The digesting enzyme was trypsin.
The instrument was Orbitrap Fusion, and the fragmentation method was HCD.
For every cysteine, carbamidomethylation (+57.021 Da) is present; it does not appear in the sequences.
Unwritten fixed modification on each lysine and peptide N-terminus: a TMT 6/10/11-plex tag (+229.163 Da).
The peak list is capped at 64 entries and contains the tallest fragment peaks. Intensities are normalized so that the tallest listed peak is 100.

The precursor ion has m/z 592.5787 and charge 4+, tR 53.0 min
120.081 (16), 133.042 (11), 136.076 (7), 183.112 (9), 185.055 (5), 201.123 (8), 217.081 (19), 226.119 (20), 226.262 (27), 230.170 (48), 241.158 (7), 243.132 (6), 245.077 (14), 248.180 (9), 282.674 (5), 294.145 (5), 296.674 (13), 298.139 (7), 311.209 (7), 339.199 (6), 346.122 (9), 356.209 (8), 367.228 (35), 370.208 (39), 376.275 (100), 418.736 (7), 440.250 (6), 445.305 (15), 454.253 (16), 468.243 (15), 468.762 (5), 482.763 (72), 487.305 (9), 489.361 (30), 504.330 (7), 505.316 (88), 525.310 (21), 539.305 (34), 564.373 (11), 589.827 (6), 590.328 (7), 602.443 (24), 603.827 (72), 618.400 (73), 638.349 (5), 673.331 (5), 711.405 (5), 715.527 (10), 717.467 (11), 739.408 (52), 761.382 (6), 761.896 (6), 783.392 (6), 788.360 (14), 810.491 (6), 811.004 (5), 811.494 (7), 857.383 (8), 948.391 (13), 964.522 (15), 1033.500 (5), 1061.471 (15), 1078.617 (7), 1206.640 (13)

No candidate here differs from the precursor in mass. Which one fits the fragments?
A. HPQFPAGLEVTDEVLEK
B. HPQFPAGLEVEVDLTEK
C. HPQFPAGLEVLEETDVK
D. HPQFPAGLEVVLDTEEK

Option A, HPQFPAGLEVTDEVLEK. Matched b and y ions stand at 15 for A, 13 for B, 12 for C and 13 for D.

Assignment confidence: 99%
Peak labels:
m/z 120.08: F immonium
m/z 183.11: internal-VT-H2O
m/z 201.12: internal-VT
m/z 217.08: internal-TD
m/z 226.12: internal-PQ
m/z 230.17: tag ion
m/z 243.13: internal-LE
m/z 245.08: internal-DE
m/z 296.67: b3 2+
m/z 346.12: internal-TDE
m/z 367.23: b1
m/z 370.21: b4 2+
m/z 376.28: y1
m/z 418.74: b5 2+
m/z 454.25: b6 2+
m/z 468.24: internal-PAGLE
m/z 482.76: b7 2+
m/z 487.31: y2-H2O
m/z 505.32: y2
m/z 539.31: b8 2+
m/z 603.83: b9 2+
m/z 618.40: y3
m/z 717.47: y4
m/z 739.41: b4
m/z 964.52: b7
m/z 1206.64: b9